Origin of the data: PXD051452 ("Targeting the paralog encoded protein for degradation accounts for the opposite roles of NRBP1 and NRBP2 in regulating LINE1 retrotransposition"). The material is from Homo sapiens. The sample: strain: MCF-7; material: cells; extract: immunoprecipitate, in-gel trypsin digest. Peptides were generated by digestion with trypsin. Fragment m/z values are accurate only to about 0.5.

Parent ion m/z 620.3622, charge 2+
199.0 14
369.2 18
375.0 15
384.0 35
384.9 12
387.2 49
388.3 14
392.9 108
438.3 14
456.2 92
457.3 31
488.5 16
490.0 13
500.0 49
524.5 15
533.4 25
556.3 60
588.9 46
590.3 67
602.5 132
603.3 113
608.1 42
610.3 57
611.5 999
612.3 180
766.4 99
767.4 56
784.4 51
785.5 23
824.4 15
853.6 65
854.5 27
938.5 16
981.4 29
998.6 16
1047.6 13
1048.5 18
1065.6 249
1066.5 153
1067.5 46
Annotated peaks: none
Leading candidate: no peptide assigned